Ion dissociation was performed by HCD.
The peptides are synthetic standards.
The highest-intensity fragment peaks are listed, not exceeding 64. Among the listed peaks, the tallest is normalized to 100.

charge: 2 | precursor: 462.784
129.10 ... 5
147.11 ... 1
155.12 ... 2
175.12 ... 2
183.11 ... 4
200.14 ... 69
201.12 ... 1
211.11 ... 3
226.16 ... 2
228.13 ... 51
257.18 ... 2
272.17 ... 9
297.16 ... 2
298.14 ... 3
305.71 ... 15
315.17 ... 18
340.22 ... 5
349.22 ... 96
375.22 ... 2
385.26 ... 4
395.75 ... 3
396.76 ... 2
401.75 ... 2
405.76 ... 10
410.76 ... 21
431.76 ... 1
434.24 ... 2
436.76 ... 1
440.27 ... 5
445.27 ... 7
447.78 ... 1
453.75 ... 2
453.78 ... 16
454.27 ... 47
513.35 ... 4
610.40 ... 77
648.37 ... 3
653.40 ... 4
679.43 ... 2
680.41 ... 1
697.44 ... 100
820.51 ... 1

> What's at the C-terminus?
Arginine [R].

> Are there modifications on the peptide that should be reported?
No, none to report.

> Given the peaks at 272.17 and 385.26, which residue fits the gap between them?
A residue mass of 113.08, that of leucine or isoleucine (L/I), matches the observed gap of 113.09.

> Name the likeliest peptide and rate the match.
1. NISPKIPR (99%)

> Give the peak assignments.
175.12 is y1; 272.17 is y2; 385.26 is y3; 513.35 is y4; 257.18 is y4++; 610.40 is y5; 305.71 is y5++; 697.44 is y6; 349.22 is y6++; 405.76 is y7++; 228.13 is b2; 315.17 is b3; 653.40 is b6; 679.43 is y6-H2O; 680.41 is y6-NH3; 340.22 is y6-H2O++; 396.76 is y7-H2O++; 211.11 is b2-NH3; 297.16 is b3-H2O; 298.14 is b3-NH3; 200.14 is a2; 453.78 is precursor-H2O++; 454.27 is precursor-NH3++; 183.11 is internal-IS-H2O; 201.12 is internal-IS; 226.16 is internal-PK

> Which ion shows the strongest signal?
The identity of the m/z 697.44 peak is y6: the last 6 residues (SPKIPR), charge 1+.

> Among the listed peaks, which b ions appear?
b2, b3 and b6.

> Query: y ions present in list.
y1, y2, y3, y4, y5, y6 and y7.